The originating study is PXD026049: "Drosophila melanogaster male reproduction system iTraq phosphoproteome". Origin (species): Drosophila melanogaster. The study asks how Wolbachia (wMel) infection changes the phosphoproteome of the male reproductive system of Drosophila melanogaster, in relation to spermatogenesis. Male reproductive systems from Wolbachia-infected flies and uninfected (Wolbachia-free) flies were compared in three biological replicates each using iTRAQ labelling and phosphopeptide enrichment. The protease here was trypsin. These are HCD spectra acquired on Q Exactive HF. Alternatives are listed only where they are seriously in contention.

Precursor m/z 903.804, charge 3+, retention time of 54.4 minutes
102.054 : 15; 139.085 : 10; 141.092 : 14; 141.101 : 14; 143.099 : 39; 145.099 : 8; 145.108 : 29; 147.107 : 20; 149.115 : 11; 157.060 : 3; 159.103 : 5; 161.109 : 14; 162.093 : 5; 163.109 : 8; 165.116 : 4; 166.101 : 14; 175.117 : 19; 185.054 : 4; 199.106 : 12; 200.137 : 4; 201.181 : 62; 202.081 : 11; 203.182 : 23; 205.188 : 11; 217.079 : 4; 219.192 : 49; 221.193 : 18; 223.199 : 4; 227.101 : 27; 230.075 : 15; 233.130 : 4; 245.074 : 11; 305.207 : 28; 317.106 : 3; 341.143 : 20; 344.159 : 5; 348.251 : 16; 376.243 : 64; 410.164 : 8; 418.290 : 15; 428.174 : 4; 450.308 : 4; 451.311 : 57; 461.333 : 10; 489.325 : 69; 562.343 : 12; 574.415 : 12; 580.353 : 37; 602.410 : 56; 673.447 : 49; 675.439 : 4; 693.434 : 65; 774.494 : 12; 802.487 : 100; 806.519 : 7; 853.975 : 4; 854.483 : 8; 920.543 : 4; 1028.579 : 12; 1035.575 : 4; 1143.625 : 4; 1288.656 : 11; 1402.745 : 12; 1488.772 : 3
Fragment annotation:
451.311: y1+ +K(itraq8)
580.353: y2+ +E
693.434: y3+ +L
806.519: y4+ +I
1035.575: y6+ +DN
376.243: b1+ +(itraq8)-A
489.325: b2+ +L
602.410: b3+ +L
673.447: b4+ +A
802.487: b5+ +E
1028.579: b7+ +PE
562.343: y2-H2O+
348.251: a1+
461.333: a2+
574.415: a3+
774.494: a5+
199.106: int EP-CO
202.081: int NS
217.079: int DE-CO
227.101: int EP
230.075: int DN
245.074: int DE
317.106: int SGGD
341.143: int PEN
428.174: int PENS
102.054: imm E
305.207: whole tag
What it could be:
1. (itraq8)-ALLAEPENSSGGDEDNILEK(itraq8) | 0.99
Intensity explained: 61%
Organism: Drosophila melanogaster
Precursor neutral mass: 2708.390 Da
Stretches of unproven order: P6-E7, N8-E14, D15-N16